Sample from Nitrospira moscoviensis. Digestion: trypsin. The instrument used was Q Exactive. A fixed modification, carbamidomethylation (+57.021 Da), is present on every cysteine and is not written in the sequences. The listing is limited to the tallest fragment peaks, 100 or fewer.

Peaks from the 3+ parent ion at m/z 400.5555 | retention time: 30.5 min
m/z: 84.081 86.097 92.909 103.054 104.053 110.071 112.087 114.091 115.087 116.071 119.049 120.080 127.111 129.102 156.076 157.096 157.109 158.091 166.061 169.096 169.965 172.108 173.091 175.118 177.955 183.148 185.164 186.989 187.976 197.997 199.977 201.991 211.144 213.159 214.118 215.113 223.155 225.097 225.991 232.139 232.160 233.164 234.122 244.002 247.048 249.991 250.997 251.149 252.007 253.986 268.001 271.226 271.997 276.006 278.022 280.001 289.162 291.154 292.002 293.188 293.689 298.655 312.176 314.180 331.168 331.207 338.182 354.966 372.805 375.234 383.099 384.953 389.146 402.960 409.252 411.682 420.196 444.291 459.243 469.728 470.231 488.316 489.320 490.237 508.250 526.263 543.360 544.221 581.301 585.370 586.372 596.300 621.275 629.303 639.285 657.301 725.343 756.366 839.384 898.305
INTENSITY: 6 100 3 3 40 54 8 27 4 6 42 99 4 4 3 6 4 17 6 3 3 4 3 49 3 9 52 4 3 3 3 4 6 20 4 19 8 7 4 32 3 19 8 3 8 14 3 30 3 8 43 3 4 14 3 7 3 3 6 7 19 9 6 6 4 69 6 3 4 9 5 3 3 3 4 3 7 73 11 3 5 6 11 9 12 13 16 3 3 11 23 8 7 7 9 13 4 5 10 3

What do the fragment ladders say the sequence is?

With a charge of 3+, the precursor at m/z 400.5555 amounts to 1198.645 Da as a neutral molecule.

y-ion series, C-terminus onward, starting at 19.018 (water plus a proton):
y1 175.118: +156.100 = R
y2 232.139: +57.021 = G
y3 331.207: +99.068 = V
y4 444.291: +113.084 = L/I
y5 543.360: +99.069 = V
Intact peptide (MH+) less the final y ion: 656.29 = a gap (residues unknown)

The b ladder begins at 1.007 (a proton) and is read from the N-terminus:
b2 251.149: +250.142 = a gap, perhaps H + L/I
b3 338.182: +87.033 = S
b5 526.263: +188.081 = a gap, perhaps G + M, or S + T
b6 657.301: +131.038 = M
b7 756.366: +99.065 = V

Partial sequence: [gap 250.142]S[gap 188.081]MVLVGR. Read L as L or I.

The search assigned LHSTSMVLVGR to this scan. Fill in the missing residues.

LH accounts for the 250.142 gap (calc. 250.143).
TS accounts for the 188.081 gap (calc. 188.080).
Total: 1198.649 Da calculated, 1198.645 Da from the precursor.

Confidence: almost certain
Ions assigned:
86.097,imm L/I
444.291,y4+
331.207,y3+
110.071,imm H
185.164,int. VL-CO
175.118,y1+
104.053,imm M
232.139,y2+
251.149,b2+
213.159,int. VL
215.113,y2-NH3+
158.091,y1-NH3+
543.360,y5+
526.263,b5+
657.301,b6+
508.250,b5-H2O+
639.285,b6-H2O+
223.155,a2+
112.087,imm R-NH3
629.303,a6+
225.097,int. HS
314.180,y3-NH3+
157.096,int. VG
338.182,b3+
756.366,b7+
157.109,y1-H2O+
129.102,int. VG-CO